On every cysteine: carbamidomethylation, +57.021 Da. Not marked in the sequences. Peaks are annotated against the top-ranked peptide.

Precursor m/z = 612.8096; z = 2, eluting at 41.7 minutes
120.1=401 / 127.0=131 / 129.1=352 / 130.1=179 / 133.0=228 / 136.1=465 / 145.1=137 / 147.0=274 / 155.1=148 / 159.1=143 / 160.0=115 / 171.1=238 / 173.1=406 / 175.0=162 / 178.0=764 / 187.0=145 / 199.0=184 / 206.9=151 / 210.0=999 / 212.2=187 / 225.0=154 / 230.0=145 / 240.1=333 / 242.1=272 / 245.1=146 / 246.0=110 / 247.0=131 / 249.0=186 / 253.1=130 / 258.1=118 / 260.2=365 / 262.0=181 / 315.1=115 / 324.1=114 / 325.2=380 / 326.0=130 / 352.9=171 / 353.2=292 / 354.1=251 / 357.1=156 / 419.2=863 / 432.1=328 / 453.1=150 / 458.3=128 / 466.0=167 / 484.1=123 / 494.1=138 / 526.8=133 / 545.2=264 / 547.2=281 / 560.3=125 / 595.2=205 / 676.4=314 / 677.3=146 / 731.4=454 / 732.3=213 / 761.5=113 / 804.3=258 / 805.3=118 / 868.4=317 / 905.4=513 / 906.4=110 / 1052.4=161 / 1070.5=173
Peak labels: y1 +R at 175.0 | y4 +GLS at 432.1 | y5 +I at 545.2 | y6 +W at 731.4 | y7 +H at 868.4 | y9 +SD at 1070.5 | b2 +GP at 155.1 | b3 +S at 242.1 | b4 +D at 357.1 | b5 +H at 494.1 | y2-17 at 245.1 | a2 at 127.0 | immonium W at 159.1 | y6 iso1 at 732.3
Top candidate: GPSDHWIGLSR
ID confidence: near certain
Next best: none found
Modifications: none
Elemental formula: C54H81N17O16
Calculated mass: 1223.6047 Da
Share of listed intensity explained: 20%
Backbone bonds with an ion: 7 of 10
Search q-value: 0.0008
Neutral mass: 1223.605 Da

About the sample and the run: The proteins were cleaved with trypsin. The experiment used HCD for fragmentation. Fragments were measured at unit resolution, so match them within 0.5 m/z.